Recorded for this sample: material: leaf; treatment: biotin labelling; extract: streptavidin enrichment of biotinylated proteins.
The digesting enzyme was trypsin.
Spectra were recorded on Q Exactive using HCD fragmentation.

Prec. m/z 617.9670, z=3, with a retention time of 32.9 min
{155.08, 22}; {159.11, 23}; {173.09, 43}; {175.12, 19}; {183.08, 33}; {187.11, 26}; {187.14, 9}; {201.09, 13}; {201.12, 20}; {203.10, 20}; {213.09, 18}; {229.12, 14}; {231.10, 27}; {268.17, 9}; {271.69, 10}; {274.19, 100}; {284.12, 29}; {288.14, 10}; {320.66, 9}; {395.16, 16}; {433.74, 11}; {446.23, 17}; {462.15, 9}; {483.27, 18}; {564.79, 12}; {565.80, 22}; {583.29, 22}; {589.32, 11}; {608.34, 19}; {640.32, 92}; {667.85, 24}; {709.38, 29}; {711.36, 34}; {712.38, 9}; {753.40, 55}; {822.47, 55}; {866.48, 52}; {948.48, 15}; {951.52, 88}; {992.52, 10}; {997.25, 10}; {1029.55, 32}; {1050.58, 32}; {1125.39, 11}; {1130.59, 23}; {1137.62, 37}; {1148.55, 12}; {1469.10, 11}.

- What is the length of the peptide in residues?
  Number of residues: 17.

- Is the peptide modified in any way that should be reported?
  No modification to report.

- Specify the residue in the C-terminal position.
  Residue: arginine (R).

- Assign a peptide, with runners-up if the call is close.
  - EATESGFTYLLGHGDVR: 99%

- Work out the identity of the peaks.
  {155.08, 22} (none); {159.11, 23} (none); {173.09, 43} (a2); {175.12, 19} (y1); {183.08, 33} (b2-H2O); {187.11, 26} (none); {187.14, 9} (none); {201.09, 13} (b2); {201.12, 20} (none); {203.10, 20} (int. TE-CO); {213.09, 18} (int. TE-H2O); {229.12, 14} (none); {231.10, 27} (int. TE); {268.17, 9} (none); {271.69, 10} (none); {274.19, 100} (y2); {284.12, 29} (b3-H2O); {288.14, 10} (none); {320.66, 9} (y6++); {395.16, 16} (none); {433.74, 11} (y8++); {446.23, 17} (y4); {462.15, 9} (none); {483.27, 18} (none); {564.79, 12} (none); {565.80, 22} (y10++); {583.29, 22} (y5); {589.32, 11} (none); {608.34, 19} (none); {640.32, 92} (y6); {667.85, 24} (y12++); {709.38, 29} (none); {711.36, 34} (y13++); {712.38, 9} (none); {753.40, 55} (y7); {822.47, 55} (none); {866.48, 52} (y8); {948.48, 15} (none); {951.52, 88} (none); {992.52, 10} (none); {997.25, 10} (none); {1029.55, 32} (y9); {1050.58, 32} (none); {1125.39, 11} (none); {1130.59, 23} (y10); {1137.62, 37} (none); {1148.55, 12} (none); {1469.10, 11} (none).

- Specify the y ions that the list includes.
  y1, y2, y4, y5, y6, y7, y8, y9, y10, y12 and y13.

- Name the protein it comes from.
  Potassium transporter (LOC104239602, A0A1U7Y1C3, Nicotiana sylvestris), residues 780 to 796; the same sequence is also encoded elsewhere (other genes: 2).

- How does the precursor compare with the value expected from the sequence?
  The calculated m/z equals 617.9672; accordingly, the error equals -0.4 ppm.